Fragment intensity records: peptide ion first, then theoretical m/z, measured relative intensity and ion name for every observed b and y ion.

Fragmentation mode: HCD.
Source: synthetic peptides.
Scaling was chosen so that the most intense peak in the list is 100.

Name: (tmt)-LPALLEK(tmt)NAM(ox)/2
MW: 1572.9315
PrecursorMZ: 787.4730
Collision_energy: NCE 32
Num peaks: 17
166.053 1 y1
343.254 100 b1
440.307 2 b2
511.344 6 b3
612.410 9 b7++
616.350 16 y9++
624.428 8 b4
669.431 15 b8++
704.950 27 b9++
708.391 7 y4
737.512 7 b5
837.434 5 y5
866.555 7 b6
950.518 5 y6
1063.602 2 y7
1134.639 2 y8
1231.692 46 y9

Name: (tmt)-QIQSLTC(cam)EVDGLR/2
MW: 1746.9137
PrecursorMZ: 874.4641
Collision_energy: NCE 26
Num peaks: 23
175.119 16 y1
345.224 100 y3
358.229 30 b1
460.251 2 y4
471.313 18 b2
559.320 10 y5
599.371 14 b3
686.403 7 b4
688.362 2 y6
799.488 13 b5
848.393 4 y7
900.535 8 b6
949.441 9 y8
1060.566 2 b7
1062.525 4 y9
1149.557 14 y10
1189.608 12 b8
1277.615 16 y11
1288.677 4 b9
1390.699 20 y12
1403.704 59 b10
1460.725 2 b11
1573.809 7 b12

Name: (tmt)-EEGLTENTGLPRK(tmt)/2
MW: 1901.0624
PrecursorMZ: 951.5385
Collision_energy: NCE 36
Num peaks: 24
359.213 100 b1
376.276 86 y1
488.255 83 b2
507.816 13 y7++
545.277 62 b3
629.430 60 y3
658.361 51 b4
707.914 44 y11++
759.409 40 b5
763.904 43 b12++
772.436 43 y12++
799.535 28 y5
888.451 45 b6
900.583 20 y6
1002.494 23 b7
1014.626 63 y7
1103.542 12 b8
1143.668 29 y8
1160.563 32 b9
1244.716 52 y9
1273.647 51 b10
1357.800 17 y10
1414.822 59 y11
1543.864 40 y12